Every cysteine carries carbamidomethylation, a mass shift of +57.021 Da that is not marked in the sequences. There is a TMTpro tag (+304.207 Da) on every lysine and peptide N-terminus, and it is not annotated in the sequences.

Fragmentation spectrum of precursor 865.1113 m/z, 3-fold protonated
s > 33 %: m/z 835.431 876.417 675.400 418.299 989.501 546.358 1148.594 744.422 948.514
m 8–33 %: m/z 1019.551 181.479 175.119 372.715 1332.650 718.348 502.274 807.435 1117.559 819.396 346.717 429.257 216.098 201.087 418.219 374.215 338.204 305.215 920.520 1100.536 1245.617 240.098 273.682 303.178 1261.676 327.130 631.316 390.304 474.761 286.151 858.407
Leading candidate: LQECIAELSQQLGTSEQAQR
Reliability: firm
Elemental formula: C101[13C]7H182N30[15N]2O39S
Precursor mass error: -0.7 ppm
Intensity explained: 80%
Backbone bonds with an ion: 19 of 19
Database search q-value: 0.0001
Neutral mass: 2592.312 Da
Ions assigned:
175.12 → y1 +R
303.18 → y2 +Q
374.22 → y3 +A
502.27 → y4 +Q
631.32 → y5 +E
718.35 → y6 +S
819.40 → y7 +T
876.42 → y8 +G
989.50 → y9 +L
1117.56 → y10 +Q
1245.62 → y11 +Q
1332.65 → y12 +S
418.30 → b1 +L
546.36 → b2 +Q
675.40 → b3 +E
835.43 → b4 +C
948.51 → b5 +I
1019.55 → b6 +A
1148.59 → b7 +E
1261.68 → b8 +L
286.15 → y2-NH3
858.41 → y8-H2O
1100.54 → y10-NH3
390.30 → a1
807.44 → a4
920.52 → a5
201.09 → int. AE
216.10 → int. SQ
305.22 → tag ion

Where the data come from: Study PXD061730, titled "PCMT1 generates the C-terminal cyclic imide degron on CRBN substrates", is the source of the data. Species in the dataset: Homo sapiens and Mus musculus. Conditions of this sample: run type: fraction series; material: hippocampus; tmt channels: wild type and Crbn knockout mice (4 each); fraction: 14. Digestion protease: trypsin. Mass spectrometer Orbitrap Eclipse, fragmentation HCD.